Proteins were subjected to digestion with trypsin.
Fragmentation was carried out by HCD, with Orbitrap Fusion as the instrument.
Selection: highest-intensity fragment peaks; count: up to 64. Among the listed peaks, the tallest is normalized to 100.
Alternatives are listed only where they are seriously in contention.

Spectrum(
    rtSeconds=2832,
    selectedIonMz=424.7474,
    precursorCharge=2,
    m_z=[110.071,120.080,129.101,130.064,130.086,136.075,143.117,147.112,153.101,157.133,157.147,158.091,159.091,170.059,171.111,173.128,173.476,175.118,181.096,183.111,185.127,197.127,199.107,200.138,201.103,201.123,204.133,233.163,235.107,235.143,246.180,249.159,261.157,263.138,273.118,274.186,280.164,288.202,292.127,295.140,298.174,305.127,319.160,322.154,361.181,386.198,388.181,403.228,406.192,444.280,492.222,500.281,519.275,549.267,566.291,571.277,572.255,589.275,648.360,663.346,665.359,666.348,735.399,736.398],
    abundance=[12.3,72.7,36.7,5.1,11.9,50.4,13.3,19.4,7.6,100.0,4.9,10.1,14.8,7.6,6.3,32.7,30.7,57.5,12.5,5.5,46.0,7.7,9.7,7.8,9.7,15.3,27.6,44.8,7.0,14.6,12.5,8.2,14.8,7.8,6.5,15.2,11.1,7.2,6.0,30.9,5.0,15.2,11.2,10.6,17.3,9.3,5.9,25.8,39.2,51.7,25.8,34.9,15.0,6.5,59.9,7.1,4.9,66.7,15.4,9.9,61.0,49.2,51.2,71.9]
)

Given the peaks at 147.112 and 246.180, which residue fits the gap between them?
The peaks are 99.068 apart, matching valine (V) with residue mass 99.068.

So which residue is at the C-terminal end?
K = lysine.

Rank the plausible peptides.
ISGFPTVK
Estimated probability: 0.99

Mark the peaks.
{"y1": 147.112, "y2": 246.180, "y4": 444.280, "y7": 735.399, "b2": 201.123, "y1-H2O": 129.101, "y1-NH3": 130.086, "b2-H2O": 183.111, "a2": 173.128, "Imm-F": 120.080}

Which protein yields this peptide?
Protein disulfide-isomerase A5 (ROHU_017027, A0A498NHN2), residues 342 to 349.

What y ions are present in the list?
y1, y2, y4 and y7.